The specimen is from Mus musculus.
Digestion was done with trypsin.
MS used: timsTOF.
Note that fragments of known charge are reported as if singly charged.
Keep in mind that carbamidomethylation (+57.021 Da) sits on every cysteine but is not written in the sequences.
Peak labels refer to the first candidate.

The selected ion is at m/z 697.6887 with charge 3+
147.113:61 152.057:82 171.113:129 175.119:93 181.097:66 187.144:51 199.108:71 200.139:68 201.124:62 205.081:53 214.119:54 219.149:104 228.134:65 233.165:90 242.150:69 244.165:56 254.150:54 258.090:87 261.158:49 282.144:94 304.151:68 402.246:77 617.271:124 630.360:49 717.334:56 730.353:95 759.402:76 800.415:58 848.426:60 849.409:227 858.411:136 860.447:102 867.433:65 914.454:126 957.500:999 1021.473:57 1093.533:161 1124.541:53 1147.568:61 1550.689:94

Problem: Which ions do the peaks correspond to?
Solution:
y1: 175.119
y3: 402.246
y5: 630.360
y6: 759.402
y7: 860.447
y8: 957.500
b2: 171.113
b3: 242.150
b7: 617.271
b8: 730.353
b9: 858.411
b10: 1021.473
internal PT-18: 181.097
internal PT: 199.108
internal QV-28: 200.139
internal QV: 228.134

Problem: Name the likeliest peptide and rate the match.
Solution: VAASCGAIQYIPTELDQVR
Confidence: very high, 99%
Runners-up: -